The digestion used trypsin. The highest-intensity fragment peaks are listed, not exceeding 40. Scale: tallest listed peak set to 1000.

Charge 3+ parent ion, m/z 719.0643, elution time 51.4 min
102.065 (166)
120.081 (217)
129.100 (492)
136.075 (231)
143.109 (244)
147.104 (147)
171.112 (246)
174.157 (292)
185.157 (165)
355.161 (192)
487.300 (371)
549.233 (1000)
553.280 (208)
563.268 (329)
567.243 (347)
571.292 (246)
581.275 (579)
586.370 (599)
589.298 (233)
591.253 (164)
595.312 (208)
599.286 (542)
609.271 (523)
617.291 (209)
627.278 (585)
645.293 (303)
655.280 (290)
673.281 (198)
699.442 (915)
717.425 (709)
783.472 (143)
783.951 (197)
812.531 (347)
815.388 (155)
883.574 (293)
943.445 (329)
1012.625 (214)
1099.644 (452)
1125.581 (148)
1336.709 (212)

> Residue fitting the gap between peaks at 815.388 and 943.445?
Peak-to-peak difference 128.057; matches glutamine (Q), residue mass 128.059.

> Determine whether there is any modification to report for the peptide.
The answer is no.

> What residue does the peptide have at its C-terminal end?
Arginine, i.e. R.

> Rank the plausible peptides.
1. YPNLTPEQLSEAIIVSKPR (confidence 0.99)

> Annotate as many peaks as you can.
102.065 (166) [?]
120.081 (217) [?]
129.100 (492) [?]
136.075 (231) [imm Y]
143.109 (244) [?]
147.104 (147) [?]
171.112 (246) [?]
174.157 (292) [?]
185.157 (165) [?]
355.161 (192) [internal PEQ]
487.300 (371) [y4]
549.233 (1000) [?]
553.280 (208) [?]
563.268 (329) [?]
567.243 (347) [?]
571.292 (246) [b5-H2O]
581.275 (579) [?]
586.370 (599) [y5]
589.298 (233) [b5]
591.253 (164) [?]
595.312 (208) [?]
599.286 (542) [?]
609.271 (523) [?]
617.291 (209) [?]
627.278 (585) [?]
645.293 (303) [?]
655.280 (290) [?]
673.281 (198) [?]
699.442 (915) [y6]
717.425 (709) [?]
783.472 (143) [?]
783.951 (197) [y14++]
812.531 (347) [y7]
815.388 (155) [b7]
883.574 (293) [y8]
943.445 (329) [b8]
1012.625 (214) [y9]
1099.644 (452) [y10]
1125.581 (148) [?]
1336.709 (212) [?]

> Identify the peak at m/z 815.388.
That peak, m/z 815.388, is b7: the first 7 residues (YPNLTPE), charge 1+.

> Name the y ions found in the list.
y4, y5, y6, y7, y8, y9, y10 and y14.

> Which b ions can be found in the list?
b5, b7 and b8.